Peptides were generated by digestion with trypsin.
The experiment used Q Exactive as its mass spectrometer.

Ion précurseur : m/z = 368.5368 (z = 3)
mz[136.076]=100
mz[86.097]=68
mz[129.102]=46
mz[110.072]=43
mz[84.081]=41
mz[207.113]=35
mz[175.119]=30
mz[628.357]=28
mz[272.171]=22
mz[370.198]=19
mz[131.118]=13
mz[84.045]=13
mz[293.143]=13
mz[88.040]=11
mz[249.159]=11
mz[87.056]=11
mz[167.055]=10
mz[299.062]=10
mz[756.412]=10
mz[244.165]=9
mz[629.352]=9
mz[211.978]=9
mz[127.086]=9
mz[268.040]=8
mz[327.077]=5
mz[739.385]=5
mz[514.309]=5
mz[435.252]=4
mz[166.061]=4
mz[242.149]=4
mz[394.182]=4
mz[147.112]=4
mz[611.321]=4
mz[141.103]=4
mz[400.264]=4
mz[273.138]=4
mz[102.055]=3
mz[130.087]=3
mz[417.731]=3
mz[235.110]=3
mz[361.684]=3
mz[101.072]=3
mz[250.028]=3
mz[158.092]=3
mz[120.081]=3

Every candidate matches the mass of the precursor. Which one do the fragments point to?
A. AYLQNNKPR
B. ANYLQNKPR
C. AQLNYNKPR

Choice A (AYLQNNKPR).

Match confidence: very high
Peak identities: Q-NH3 immonium = 84.045, K-NH3 immonium = 84.081, L/I immonium = 86.097, N immonium = 87.056, Q immonium = 101.072, Y immonium = 136.076, y1-NH3 = 158.092, y1 = 175.119, a2 = 207.113, b2 = 235.110, internal-LQ = 242.149, y2 = 272.171, y6-NH3++ = 370.198, y3 = 400.264, y7++ = 435.252, y4 = 514.309, y5-NH3 = 611.321, y5 = 628.357, y6-NH3 = 739.385, y6 = 756.412